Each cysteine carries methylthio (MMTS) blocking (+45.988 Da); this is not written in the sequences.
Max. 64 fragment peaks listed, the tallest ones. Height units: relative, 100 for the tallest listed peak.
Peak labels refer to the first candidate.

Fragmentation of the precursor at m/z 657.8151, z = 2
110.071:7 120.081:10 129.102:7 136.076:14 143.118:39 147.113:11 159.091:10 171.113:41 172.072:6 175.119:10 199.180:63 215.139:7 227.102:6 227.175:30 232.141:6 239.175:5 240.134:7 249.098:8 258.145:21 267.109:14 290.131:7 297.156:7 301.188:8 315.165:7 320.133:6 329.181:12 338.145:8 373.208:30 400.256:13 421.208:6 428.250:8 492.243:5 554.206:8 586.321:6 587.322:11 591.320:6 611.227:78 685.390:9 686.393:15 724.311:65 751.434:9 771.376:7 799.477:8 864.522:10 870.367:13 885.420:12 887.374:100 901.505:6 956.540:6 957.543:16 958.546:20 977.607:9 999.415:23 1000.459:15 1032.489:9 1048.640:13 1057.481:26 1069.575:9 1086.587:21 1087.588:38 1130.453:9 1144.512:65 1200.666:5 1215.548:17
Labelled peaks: 175.119: y1 +R, 554.206: y4 +TCE, 611.227: y5 +G, 724.311: y6 +L, 887.374: y7 +Y, 1000.459: y8 +L, 1057.481: y9 +G, 1144.512: y10 +S, 1215.548: y11 +A, 171.113: b2 +VA, 258.145: b3 +S, 315.165: b4 +G, 428.250: b5 +L, 240.134: b3-H2O, 297.156: b4-H2O, 686.393: b7-H2O, 143.118: a2, 400.256: a5, 329.181: int. ASGL, 421.208: int. SGLY, 136.076: Y immonium
Match: VASGLYLGTCER
Match probability: 99%
Modified residues: only the fixed ones | Elemental formula: C55H91N15O18S2 | Theoretical neutral mass: 1313.6108 Da | Explained intensity: 52% | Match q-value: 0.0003 | Source protein: Heparan sulfate proteoglycan 2 (Hspg2, F1LTJ5) | Location: 1163-1174 | Neutral mass: 1313.616 Da | Order not fixed by the main ion series: T9-E11
Likely co-fragmented peptide: LLEGTIVNVPEK/2 at m/z 656.38, with 147.113: y1, 227.175: b2, 373.208: y3, 586.321: y5, 685.390: y6, 956.540: y9

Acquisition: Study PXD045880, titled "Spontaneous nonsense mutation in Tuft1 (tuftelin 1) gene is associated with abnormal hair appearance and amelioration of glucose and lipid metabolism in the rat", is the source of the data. The biological material was derived from Rattus norvegicus. Protease: trypsin. The spectra come from Orbitrap Exploris 480, and fragmentation was by HCD.